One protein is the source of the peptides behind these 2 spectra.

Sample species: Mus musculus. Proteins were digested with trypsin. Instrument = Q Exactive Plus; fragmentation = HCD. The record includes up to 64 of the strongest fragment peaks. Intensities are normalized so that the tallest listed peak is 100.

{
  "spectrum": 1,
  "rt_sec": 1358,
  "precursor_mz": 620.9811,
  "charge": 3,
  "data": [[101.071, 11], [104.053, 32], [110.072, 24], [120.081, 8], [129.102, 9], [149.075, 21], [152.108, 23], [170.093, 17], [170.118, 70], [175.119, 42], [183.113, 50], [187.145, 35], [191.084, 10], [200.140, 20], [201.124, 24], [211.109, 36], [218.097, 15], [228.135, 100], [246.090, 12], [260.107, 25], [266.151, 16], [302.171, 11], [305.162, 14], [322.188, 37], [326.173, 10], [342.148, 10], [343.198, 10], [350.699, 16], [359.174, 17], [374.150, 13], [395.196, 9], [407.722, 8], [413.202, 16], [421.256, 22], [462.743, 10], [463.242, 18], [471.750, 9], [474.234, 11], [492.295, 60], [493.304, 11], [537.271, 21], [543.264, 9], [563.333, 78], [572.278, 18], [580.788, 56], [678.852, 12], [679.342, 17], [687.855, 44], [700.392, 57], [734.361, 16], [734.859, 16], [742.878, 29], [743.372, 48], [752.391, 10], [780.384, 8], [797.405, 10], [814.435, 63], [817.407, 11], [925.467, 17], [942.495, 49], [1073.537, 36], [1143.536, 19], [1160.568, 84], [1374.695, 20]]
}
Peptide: LNMQK(+86.04)SMQNHAAVFR
Est. probability: 0.90
Peak labels:
101.071: Imm-Q
104.053: Imm-M
110.072: Imm-H
120.081: Imm-F
175.119: y1
200.140: a2
211.109: b2-NH3
218.097: internal-NM-CO
228.135: b2
246.090: internal-NM
260.107: internal-MQ
302.171: internal-K(+86.04)S
305.162: y2-NH3
322.188: y2
342.148: b3-NH3
343.198: internal-QK(+86.04)
350.699: y6^2
359.174: b3
374.150: internal-NMQ
407.722: y7^2
421.256: y3
463.242: y8-NH3^2
471.750: y8^2
492.295: y4
537.271: y9^2
563.333: y5
580.788: y10^2
678.852: y11-H2O^2
679.342: y11-NH3^2
687.855: y11^2
700.392: y6
742.878: y12-H2O^2
743.372: y12-NH3^2
797.405: y7-NH3
814.435: y7
817.407: y13^2
925.467: y8-NH3
942.495: y8
1073.537: y9
1143.536: b9-H2O
1160.568: y10
1374.695: y11

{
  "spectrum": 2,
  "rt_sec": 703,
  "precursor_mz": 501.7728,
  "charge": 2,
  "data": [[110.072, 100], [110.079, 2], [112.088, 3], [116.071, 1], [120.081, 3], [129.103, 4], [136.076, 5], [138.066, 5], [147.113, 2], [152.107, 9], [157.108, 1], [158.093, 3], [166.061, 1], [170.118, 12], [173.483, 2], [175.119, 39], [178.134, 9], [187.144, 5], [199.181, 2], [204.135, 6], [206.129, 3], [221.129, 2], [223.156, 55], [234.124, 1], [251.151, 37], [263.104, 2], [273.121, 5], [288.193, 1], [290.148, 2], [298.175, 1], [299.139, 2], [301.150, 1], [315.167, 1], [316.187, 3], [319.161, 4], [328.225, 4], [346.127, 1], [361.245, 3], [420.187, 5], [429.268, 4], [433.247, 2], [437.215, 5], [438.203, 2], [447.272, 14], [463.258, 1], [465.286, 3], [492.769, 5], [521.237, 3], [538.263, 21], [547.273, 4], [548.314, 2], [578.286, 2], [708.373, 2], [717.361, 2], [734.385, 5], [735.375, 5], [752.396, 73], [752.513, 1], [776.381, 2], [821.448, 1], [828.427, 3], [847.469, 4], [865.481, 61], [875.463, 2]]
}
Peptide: HLK(+86.04)TFDR
Est. probability: 0.90
Peak labels:
110.072: Imm-H
112.088: Imm-R-NH3
120.081: Imm-F
157.108: y1-H2O
158.093: y1-NH3
175.119: y1
223.156: a2
251.151: b2
263.104: internal-FD
273.121: y2-NH3
288.193: internal-K(+86.04)T-CO
290.148: y2
298.175: internal-K(+86.04)T-H2O
316.187: internal-K(+86.04)T
328.225: internal-LK(+86.04)
420.187: y3-NH3
433.247: y6^2
437.215: y3
447.272: b3-H2O
463.258: internal-K(+86.04)TF
465.286: b3
492.769: precursor-H2O^2
521.237: y4-NH3
538.263: y4
578.286: internal-K(+86.04)TFD
734.385: y5-H2O
735.375: y5-NH3
752.396: y5
828.427: b6
847.469: y6-H2O
865.481: y6

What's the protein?
Succinate dehydrogenase [ubiquinone] flavoprotein subunit, mitochondrial (Sdha, Q8K2B3).

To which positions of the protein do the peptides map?
LNMQKSMQNHAAVFR (513-527), HLKTFDR (548-554).

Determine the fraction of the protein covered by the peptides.
The protein has 664 residues and they cover 22 of them (3%).